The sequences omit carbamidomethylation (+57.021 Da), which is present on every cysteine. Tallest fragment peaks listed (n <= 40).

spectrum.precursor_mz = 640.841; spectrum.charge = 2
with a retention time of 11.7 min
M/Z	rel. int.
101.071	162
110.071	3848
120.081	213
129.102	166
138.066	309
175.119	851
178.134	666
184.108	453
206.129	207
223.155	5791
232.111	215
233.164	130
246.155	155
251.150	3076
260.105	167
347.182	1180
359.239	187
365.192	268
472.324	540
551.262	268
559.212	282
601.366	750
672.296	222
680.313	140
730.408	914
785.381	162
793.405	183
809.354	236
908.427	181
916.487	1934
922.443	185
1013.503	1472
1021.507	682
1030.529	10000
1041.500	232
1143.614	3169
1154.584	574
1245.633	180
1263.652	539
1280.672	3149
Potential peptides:
1) HINWEELLAR | 0.99
Molecular formula: C58H89N17O16
Calculated monoisotopic mass: 1279.6673 Da
Backbone bonds with an ion: 9 of 9
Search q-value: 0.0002
Observed mass: 1279.667 Da
Interpreted peaks:
1030.529: y8
223.155: a2
110.071: imm H
1143.614: y9
1280.672: precursor
251.150: b2
916.487: y7
1013.503: y8-NH3
347.182: b3-H2O
730.408: y6
175.119: y1
601.366: y5
472.324: y4
559.212: internal-NWEE
365.192: b3
809.354: b6
359.239: y3
922.443: b7
246.155: y2
680.313: b5

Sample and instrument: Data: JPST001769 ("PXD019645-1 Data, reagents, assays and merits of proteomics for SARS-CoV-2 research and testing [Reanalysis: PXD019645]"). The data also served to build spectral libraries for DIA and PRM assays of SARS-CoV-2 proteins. Protease for the digest: trypsin. Data acquired on Orbitrap Fusion Lumos.